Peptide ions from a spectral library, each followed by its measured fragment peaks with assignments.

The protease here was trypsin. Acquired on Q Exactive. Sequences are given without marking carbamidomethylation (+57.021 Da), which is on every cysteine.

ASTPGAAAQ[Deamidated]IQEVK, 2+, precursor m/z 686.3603
(1213.634 3) y12, (1195.635 34) y12-H2O, (1177.604 2), (1112.595 100) y11, (1015.542 19) y10, (958.519 14) y9, (887.483 20) y8, (868.411 2), (867.420 5), (816.445 21) y7
(745.412 9) y6, (616.369 9) y5, (610.314 2), (587.414 3), (571.277 1), (557.302 10), (547.801 1) y11-H2O^2, (503.284 4) y4, (497.237 4) PGAAAQ[Deamidated] internal, (486.259 2) y4-NH3
(469.238 1), (449.216 2), (408.186 1), (378.169 2), (375.222 1) y3, (368.193 5) PGAAA internal, (359.028 3), (357.213 3) y3-H2O, (356.070 1), (340.199 1)
(297.155 9) PGAA internal, (269.161 2), (246.182 8) y2, (242.113 9) b3-H2O, (238.118 6), (226.119 11) PGA internal, (196.109 1), (171.077 1), (155.081 8) PG internal, (147.113 6) y1
(136.076 1), (130.086 2) y1-NH3, (129.102 3) y1-H2O, (127.087 1) PG-CO internal, (120.079 1)
Estimated probability: 99%

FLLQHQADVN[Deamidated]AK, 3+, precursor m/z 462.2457
(1178.794 3), (993.477 8) y9-H2O, (923.082 2), (883.423 6) y8, (777.354 4), (746.365 2) y7, (666.284 2), (618.303 5) y6, (562.789 6) y10^2, (540.317 3)
(517.582 2), (455.794 1), (452.191 2) HQAD internal, (445.120 6), (442.217 7) y8^2, (432.247 5) y4, (429.089 48), (385.680 1), (377.157 2), (359.029 100)
(355.070 2), (341.018 7), (333.176 2) y3, (329.220 2), (299.060 2), (276.156 1), (266.126 4), (261.160 6) b2, (249.098 3), (242.150 2)
(233.165 21) a2, (225.043 2), (223.064 2), (218.150 19) y2, (212.103 2), (201.124 1) y2-NH3, (199.181 1), (194.341 1), (187.145 6), (167.055 8)
(147.113 8) y1, (136.076 5), (131.118 1), (130.087 5) y1-NH3, (129.103 16) y1-H2O, (120.076 23)
Estimated probability: 99%